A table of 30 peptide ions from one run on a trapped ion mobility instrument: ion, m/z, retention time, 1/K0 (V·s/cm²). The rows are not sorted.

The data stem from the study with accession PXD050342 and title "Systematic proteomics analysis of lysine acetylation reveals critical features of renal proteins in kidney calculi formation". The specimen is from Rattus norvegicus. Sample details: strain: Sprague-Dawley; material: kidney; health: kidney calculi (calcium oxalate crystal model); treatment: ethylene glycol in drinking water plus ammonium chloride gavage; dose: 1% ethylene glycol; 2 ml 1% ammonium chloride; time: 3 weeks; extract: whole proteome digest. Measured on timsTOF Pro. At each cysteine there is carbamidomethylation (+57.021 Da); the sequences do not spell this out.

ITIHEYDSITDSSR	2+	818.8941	31.8	1.075
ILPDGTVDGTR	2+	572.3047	23.3	0.905
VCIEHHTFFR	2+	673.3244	25.1	1.009
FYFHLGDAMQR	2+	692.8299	54.6	1.034
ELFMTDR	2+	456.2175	33.5	0.823
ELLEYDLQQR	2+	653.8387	44.7	0.984
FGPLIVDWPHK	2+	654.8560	66.2	0.954
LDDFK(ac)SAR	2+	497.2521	32.4	0.847
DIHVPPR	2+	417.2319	15.0	0.843
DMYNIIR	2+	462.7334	43.9	0.828
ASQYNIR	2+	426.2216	10.9	0.818
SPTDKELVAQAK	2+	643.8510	12.1	0.978
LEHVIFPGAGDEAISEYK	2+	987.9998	54.4	1.196
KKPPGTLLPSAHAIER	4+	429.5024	20.2	0.819
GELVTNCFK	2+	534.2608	29.1	0.900
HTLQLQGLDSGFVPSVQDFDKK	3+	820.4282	65.9	1.085
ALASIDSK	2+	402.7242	14.1	0.769
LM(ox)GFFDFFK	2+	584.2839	80.7	0.924
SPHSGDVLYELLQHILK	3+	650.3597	81.6	0.946
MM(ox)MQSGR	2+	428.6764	9.9	0.792
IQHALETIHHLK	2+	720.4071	13.7	1.065
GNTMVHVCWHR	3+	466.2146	22.9	0.762
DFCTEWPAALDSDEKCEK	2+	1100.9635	55.7	1.237
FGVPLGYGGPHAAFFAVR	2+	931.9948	73.5	1.184
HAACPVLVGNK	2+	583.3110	13.5	0.935
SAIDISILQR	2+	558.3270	58.9	0.888
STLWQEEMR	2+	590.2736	40.9	0.898
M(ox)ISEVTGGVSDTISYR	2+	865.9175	41.9	1.091
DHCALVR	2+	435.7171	8.9	0.822
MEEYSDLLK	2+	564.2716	43.9	0.922